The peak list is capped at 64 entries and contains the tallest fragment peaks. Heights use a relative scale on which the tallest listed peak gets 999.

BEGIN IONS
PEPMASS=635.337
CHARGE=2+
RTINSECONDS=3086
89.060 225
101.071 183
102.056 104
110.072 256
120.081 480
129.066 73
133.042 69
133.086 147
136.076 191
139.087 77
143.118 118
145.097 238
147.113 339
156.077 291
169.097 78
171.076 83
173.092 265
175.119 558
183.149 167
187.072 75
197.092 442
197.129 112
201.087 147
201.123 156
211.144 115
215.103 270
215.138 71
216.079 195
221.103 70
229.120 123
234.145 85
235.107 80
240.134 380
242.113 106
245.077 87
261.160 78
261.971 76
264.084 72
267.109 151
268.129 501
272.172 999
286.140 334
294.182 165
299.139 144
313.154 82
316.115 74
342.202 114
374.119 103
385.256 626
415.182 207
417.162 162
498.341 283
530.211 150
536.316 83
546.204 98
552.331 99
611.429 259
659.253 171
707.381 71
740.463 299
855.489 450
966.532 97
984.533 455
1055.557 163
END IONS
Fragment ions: 102.056 Imm-E | 145.097 int TA-CO | 173.092 int TA | 175.119 y(1) | 183.149 int LP-CO | 197.092 b(2)-H2O | 201.087 int AE | 211.144 int LP | 215.103 b(2) | 245.077 int ED | 268.129 b(3)-H2O | 272.172 y(2) | 286.140 b(3) | 316.115 int AED | 374.119 int EDE | 385.256 y(3) | 415.182 b(4) | 417.162 int TAED | 498.341 y(4) | 530.211 b(5) | 611.429 y(5) | 659.253 b(6) | 740.463 y(6) | 855.489 y(7) | 966.532 y(8)-H2O | 984.533 y(8)
First choice: [Acetyl]-ATAEDELLLPR (near certain, 99%)
Chemical formula: C55H92N14O20
Monoisotopic mass: 1268.6612 Da
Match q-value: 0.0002
Observed mass: 1268.659 Da
Stretches of unproven order: A1-T2

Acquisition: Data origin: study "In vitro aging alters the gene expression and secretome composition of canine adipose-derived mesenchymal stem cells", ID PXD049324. Sample source (organism): Canis lupus familiaris. Sample conditions: strain: adipose-derived mesenchymal stem cells; material: secretome (conditioned culture medium); health: healthy donor; medium: serum-free DMEM low glucose, 48 h; extract: TCA/deoxycholate protein precipitation, trypsin digest. Digested with trypsin. MS/MS acquired on Q Exactive Plus.